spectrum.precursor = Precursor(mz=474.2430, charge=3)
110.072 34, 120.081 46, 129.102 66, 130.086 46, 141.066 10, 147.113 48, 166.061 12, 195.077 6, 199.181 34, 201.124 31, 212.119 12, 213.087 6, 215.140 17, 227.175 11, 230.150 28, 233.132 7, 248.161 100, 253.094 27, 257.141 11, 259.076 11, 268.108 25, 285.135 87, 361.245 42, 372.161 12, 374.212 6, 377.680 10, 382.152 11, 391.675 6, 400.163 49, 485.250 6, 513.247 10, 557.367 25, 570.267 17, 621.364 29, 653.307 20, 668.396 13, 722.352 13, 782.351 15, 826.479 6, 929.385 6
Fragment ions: y(2) at 248.161 | b(2) at 285.135 | y(1)-H2O at 129.102 | b(3) at 400.163 | y(1) at 147.113 | F immonium at 120.081 | y(1)-NH3 at 130.086 | y(3) at 361.245 | H immonium at 110.072 | internal-II-CO at 199.181 | y(5) at 621.364 | y(2)-H2O at 230.150 | internal-HD at 253.094 | y(5)-CH4SO at 557.367 | b(6)-H2O at 653.307 | internal-IT at 215.140 | b(5) at 570.267 | b(7)-H2O at 782.351 | b(3)-H2O at 382.152 | a(2) at 257.141 | internal-II at 227.175 | b(4) at 513.247 | a(4) at 485.250 | b(7)-H2O 2+ at 391.675 | internal-M(ox)II at 374.212 | b(8)-H2O at 929.385
Shortlist:
1) FHDIGTEM(ox)IITK (firm, 99%)
Elemental formula: C63H101N15O20S
Monoisotopic mass: 1419.7068 Da
Error: +0.3 ppm
Explained intensity: 82%
Observed mass: 1419.707 Da
Residues the ladder does not order: F1-H2, T6-E7, M8-I9

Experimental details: Sampled organism(s): Homo sapiens. enzyme=trypsin. Precursors were fragmented using HCD.